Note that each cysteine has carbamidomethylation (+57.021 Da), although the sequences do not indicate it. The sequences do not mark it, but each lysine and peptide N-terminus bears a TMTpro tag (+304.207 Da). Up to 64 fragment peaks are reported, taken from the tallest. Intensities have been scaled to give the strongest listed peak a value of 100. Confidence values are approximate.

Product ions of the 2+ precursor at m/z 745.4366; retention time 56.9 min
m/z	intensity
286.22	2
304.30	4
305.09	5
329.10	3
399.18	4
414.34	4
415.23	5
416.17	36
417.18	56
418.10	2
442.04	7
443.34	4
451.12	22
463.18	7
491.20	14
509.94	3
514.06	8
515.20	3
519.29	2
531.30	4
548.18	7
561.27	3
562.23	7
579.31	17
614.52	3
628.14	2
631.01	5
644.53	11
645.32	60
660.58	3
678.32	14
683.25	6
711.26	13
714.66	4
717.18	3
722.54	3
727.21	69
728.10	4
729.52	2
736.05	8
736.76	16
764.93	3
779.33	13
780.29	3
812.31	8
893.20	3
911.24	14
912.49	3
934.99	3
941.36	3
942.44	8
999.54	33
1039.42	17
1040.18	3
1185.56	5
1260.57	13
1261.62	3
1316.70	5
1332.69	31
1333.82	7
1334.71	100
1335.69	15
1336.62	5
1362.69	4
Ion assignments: {"451.12": "y1 +K", "579.31": "y2 +Q", "678.32": "y3 +V", "779.33": "y4 +T", "942.44": "y5 +Y", "999.54": "y6 +G", "491.20": "b1 +W", "548.18": "b2 +G", "711.26": "b3 +Y", "812.31": "b4 +T", "911.24": "b5 +V", "1039.42": "b6 +Q", "561.27": "y2-H2O", "562.23": "y2-NH3", "463.18": "a1", "683.25": "a3", "736.05": "precursor-H2O^2", "780.29": "y4+i"}
Plausible peptides:
1) WGYTVQK, probability 99%
Calculated mass: 1488.8586 Da
Precursor error: +0.0 ppm
Share of listed intensity explained: 28%
Bonds covered: 6 of 6
Protein: Myosin-binding protein C, cardiac-type (MYBPC3, Q14896)
Position in protein: 1098-1104

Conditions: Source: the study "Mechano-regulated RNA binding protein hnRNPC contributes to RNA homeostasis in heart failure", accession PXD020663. Organism(s): Homo sapiens. Digestion: trypsin. Tandem mass spectra were obtained on Orbitrap Fusion Lumos by means of CID fragmentation. Fragment m/z values are accurate only to about 0.5.